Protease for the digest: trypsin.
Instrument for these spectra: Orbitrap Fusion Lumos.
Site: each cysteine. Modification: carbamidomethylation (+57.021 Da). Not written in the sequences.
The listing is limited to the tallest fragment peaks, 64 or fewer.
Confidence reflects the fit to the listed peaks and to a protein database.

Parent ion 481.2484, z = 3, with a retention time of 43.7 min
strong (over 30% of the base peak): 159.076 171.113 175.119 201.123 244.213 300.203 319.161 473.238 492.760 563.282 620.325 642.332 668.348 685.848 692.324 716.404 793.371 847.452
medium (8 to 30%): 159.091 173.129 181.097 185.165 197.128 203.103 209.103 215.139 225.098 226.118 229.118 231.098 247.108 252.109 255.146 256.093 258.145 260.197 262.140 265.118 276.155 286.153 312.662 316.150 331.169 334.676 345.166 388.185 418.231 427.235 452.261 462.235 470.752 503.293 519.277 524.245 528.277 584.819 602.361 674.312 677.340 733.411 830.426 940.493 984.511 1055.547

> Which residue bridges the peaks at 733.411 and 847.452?
Spacing 114.041 -> asparagine (N), residue mass 114.043.

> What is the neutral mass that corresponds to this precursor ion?
With 1.00728 as the proton mass, (m/z − 1.00728) × 3 = 1440.723 Da.

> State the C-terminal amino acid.
K (lysine).

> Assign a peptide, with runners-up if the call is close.
ASDLAHNLTTVGDK (confidence 99%)

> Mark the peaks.
262.140 y2; 319.161 y3; 418.231 y4; 519.277 y5; 620.325 y6; 733.411 y7; 847.452 y8; 984.511 y9; 492.760 y9++; 1055.547 y10; 528.277 y10++; 584.819 y11++; 642.332 y12++; 685.848 y13++; 159.076 b2; 462.235 b9++; 830.426 y8-NH3; 677.340 y13-NH3++; 256.093 b3-H2O; 258.145 internal-TVG; 316.150 internal-SDL

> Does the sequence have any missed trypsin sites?
Missed sites: 0.

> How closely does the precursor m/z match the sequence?
Computed m/z 481.2476, giving +1.7 ppm error.

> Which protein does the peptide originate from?
Calmodulin, putative (EHI_000130, C4MB98), residues 105 to 118.

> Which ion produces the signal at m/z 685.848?
The ion observed at m/z 685.848 is y13++. It represents the last 13 residues (SDLAHNLTTVGDK), charge 2+.